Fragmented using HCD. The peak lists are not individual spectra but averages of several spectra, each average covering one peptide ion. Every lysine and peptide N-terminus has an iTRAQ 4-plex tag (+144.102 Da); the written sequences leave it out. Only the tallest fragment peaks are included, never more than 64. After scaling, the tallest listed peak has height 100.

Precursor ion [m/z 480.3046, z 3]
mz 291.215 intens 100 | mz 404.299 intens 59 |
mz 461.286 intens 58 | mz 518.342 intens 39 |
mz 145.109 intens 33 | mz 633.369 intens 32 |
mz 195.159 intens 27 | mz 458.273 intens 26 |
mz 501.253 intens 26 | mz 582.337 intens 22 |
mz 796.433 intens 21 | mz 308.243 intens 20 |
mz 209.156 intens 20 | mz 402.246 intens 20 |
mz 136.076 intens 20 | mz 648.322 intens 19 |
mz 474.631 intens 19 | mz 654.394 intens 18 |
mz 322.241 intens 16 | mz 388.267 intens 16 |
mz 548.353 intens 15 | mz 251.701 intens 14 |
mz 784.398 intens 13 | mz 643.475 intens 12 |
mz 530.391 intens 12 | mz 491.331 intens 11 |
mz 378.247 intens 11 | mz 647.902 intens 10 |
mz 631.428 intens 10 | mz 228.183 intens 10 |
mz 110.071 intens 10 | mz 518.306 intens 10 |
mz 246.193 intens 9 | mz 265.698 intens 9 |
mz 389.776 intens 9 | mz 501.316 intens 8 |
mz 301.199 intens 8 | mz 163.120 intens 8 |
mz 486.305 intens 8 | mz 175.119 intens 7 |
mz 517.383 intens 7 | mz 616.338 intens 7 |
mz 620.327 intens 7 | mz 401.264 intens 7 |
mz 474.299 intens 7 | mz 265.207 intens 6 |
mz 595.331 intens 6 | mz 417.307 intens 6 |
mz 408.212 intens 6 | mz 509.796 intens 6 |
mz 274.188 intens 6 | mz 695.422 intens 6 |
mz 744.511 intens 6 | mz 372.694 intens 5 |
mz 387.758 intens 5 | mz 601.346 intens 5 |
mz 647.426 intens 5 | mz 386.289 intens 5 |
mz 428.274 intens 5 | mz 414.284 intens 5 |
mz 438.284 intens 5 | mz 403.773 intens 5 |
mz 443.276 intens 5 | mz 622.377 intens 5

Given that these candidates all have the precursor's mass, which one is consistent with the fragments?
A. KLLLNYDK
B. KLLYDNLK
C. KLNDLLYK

Answer: B
b and y ions matched: 8 for A, 14 for B and 5 for C.

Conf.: 99%
Ion assignments:
Imm-Y 136.076
tag ion 145.109
b(1)^2+ 209.156
b(2)^2+ 265.698
y(1)-NH3 274.188
y(1) 291.215
b(3)^2+ 322.241
y(2)-H2O 386.289
b(4)^2+ 403.773
y(2) 404.299
b(1) 417.307
b(5)^2+ 461.286
prec-H2O^3+ 474.299
prec-NH3^3+ 474.631
y(3)-NH3 501.316
b(6)-NH3^2+ 509.796
b(6)^2+ 518.306
y(3) 518.342
b(2) 530.391
y(4)-NH3 616.338
y(4) 633.369
b(3) 643.475
y(5) 796.433